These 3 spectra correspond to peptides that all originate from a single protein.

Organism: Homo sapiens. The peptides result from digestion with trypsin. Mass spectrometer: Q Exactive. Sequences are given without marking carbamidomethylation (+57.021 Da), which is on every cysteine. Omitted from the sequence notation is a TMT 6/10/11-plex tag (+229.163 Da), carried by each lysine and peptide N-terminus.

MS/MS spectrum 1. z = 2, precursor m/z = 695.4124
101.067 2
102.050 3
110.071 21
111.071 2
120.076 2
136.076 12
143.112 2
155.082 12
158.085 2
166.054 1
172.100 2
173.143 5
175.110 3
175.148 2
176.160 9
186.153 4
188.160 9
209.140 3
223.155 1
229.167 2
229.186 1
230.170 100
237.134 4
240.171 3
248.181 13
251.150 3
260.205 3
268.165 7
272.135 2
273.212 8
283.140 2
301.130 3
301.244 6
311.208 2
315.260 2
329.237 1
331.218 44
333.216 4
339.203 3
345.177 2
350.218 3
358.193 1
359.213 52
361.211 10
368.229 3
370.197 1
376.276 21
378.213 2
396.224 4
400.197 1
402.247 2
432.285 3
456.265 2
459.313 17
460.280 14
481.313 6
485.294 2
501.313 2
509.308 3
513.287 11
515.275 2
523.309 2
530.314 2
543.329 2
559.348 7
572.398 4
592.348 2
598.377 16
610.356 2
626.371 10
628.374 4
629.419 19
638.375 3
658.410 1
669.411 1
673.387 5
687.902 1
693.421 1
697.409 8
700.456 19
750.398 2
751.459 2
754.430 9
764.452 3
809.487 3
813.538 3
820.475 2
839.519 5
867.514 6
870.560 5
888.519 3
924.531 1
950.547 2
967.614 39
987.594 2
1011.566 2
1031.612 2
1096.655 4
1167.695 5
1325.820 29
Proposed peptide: EPGIAGLM(ox)K
Match confidence: 0.99
Peak annotations:
m/z 376.276: y1
m/z 523.309: y2
m/z 693.421: y4
m/z 764.452: y5
m/z 1031.612: y8
m/z 359.213: b1
m/z 456.265: b2
m/z 513.287: b3
m/z 626.371: b4
m/z 697.409: b5
m/z 754.430: b6
m/z 867.514: b7
m/z 459.313: y2-64
m/z 572.398: y3-64
m/z 629.419: y4-64
m/z 700.456: y5-64
m/z 813.538: y6-64
m/z 870.560: y7-64
m/z 967.614: y8-64
m/z 950.547: b8-64
m/z 331.218: a1
m/z 485.294: a3
m/z 598.377: a4
m/z 669.411: a5
m/z 839.519: a7
m/z 268.165: internal PGI
m/z 339.203: internal PGIA
m/z 396.224: internal PGIAG
m/z 509.308: internal PGIAGL
m/z 230.170: tag ion

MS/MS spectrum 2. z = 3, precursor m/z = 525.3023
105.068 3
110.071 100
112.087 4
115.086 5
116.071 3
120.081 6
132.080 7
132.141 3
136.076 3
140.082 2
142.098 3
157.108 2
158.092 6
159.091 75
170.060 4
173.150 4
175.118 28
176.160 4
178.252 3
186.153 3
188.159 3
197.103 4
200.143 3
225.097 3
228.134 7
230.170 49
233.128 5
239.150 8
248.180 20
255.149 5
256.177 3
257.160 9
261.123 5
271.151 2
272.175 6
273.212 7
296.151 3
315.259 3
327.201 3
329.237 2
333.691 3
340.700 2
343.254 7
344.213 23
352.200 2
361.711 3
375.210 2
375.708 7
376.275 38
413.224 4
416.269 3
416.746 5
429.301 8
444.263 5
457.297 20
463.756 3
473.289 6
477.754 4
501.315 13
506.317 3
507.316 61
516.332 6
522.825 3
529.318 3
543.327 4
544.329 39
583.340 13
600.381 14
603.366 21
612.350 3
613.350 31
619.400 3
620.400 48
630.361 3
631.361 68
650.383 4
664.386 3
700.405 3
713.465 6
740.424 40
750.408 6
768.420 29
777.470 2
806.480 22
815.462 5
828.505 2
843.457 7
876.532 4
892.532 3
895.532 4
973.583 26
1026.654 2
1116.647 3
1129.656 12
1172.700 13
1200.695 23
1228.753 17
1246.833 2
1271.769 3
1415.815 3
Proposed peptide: NLSSHWLMK
Match confidence: 0.99
Peak annotations:
m/z 376.275: y1
m/z 507.316: y2
m/z 620.400: y3
m/z 806.480: y4
m/z 344.213: b1
m/z 457.297: b2
m/z 544.329: b3
m/z 631.361: b4
m/z 768.420: b5
m/z 477.754: b6^2
m/z 463.756: y5-17^2
m/z 613.350: b4-18
m/z 750.408: b5-18
m/z 375.708: b5-18^2
m/z 429.301: a2
m/z 516.332: a3
m/z 603.366: a4
m/z 740.424: a5
m/z 197.103: internal SH-28
m/z 225.097: internal SH
m/z 110.071: Imm-H
m/z 159.091: Imm-W
m/z 230.170: tag ion

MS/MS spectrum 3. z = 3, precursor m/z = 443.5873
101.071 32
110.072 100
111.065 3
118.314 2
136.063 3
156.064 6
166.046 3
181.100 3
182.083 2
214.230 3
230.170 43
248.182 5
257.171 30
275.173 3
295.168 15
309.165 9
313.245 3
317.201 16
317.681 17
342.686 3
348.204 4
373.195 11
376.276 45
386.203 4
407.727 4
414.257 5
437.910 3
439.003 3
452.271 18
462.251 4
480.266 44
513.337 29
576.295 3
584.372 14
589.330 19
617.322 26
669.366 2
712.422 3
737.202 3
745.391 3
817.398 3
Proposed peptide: SYHQAHK
Match confidence: 0.99
Peak annotations:
m/z 376.276: y1
m/z 513.337: y2
m/z 257.171: y2^2
m/z 584.372: y3
m/z 317.201: b1
m/z 480.266: b2
m/z 617.322: b3
m/z 309.165: b3^2
m/z 373.195: b4^2
m/z 348.204: y4-17^2
m/z 462.251: b2-18
m/z 452.271: a2
m/z 589.330: a3
m/z 437.910: precursor-17^3
m/z 101.071: Imm-Q
m/z 110.072: Imm-H
m/z 230.170: tag ion

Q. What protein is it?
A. Thymocyte nuclear protein 1 (THYN1, Q9P016).

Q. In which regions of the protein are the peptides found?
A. NLSSHWLMK (52-60), EPGIAGLMK (120-128), SYHQAHK (180-186).

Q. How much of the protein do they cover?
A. The coverage comes to 25 of 225 residues, or 11%.